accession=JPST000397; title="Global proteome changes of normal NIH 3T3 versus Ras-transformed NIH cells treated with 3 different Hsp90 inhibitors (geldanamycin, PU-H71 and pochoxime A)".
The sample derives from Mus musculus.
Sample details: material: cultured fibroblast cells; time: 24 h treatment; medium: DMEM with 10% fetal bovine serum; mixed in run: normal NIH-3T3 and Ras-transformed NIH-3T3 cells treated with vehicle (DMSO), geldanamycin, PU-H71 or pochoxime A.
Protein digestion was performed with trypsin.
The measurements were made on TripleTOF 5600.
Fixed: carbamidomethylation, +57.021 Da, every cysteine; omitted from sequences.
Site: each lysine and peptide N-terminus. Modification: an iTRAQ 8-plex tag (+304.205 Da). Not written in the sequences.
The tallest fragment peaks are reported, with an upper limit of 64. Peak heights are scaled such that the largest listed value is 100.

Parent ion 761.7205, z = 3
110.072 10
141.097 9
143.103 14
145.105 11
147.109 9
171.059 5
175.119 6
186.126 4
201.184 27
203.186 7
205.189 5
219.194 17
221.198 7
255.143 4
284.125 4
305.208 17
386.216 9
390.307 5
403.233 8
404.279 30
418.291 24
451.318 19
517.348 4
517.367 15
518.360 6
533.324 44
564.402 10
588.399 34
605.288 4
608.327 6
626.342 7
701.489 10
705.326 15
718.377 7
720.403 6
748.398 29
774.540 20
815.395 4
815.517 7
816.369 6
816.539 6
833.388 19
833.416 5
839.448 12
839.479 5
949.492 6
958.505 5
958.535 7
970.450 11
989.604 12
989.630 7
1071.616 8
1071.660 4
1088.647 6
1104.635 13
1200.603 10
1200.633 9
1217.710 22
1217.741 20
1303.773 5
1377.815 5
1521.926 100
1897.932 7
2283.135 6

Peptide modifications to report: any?
No, none.

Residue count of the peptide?
The peptide has 17 residues.

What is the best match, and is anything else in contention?
GYTVNVFDIHQGFDNPR
Estimated probability: 99%

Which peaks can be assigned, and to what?
immonium H = 110.072, y1 = 175.119, y2-NH3 = 255.143, y3 = 386.216, b3-H2O = 608.327, b3 = 626.342, y6 = 705.326, y7-H2O = 815.395, y7-NH3 = 816.369, y7 = 833.388, b5 = 839.448, y8 = 970.450, b8 = 1200.633, b14 = 1897.932, precursor = 2283.135

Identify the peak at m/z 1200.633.
The m/z 1200.633 peak is b8, meaning the first 8 residues (GYTVNVFD), charge 1+.

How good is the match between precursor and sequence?
Using the theoretical m/z of 761.7202, one obtains an error of +0.4 ppm.

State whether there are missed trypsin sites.
Zero missed sites.

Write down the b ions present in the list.
b3, b5, b8 and b14.